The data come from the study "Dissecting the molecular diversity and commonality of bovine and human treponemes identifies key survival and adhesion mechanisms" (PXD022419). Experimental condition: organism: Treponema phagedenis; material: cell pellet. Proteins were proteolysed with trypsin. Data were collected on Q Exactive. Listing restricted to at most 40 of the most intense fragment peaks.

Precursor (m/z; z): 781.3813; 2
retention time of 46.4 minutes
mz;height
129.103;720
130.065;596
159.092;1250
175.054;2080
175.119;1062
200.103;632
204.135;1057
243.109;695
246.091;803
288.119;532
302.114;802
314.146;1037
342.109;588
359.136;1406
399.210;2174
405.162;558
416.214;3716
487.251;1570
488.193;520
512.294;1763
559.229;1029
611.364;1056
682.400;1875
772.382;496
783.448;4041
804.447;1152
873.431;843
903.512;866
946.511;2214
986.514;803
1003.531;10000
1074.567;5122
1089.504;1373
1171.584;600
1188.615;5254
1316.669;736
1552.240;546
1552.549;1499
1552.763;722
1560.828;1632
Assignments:
  1003.531 y(9)
  1188.615 y(11)
  1074.567 y(10)
  783.448 y(7)
  946.511 y(8)
  399.210 y(3)
  175.054 b(1)
  682.400 y(6)
  512.294 y(4)
  175.119 y(1)
  611.364 y(5)
  314.146 AQN internal
  559.229 b(5)
  246.091 b(2)
  986.514 y(9)-NH3
  1316.669 y(12)
  243.109 QN internal
  200.103 AQ internal
  1171.584 y(11)-NH3
  488.193 b(4)
  772.382 p-H2O(2+)
Assignment: (+43.01)-MAQNAGYTAVISHR
Match confidence: high, 90%
Not ruled out: none found
Modified residues: carbamylation on the N-terminus; Calculated monoisotopic mass: 1560.7467 Da; Matched intensity: 67%; Cleavages seen: 12 of 13; Precursor neutral mass: 1560.748 Da; Residues whose order the peaks leave open: S12-H13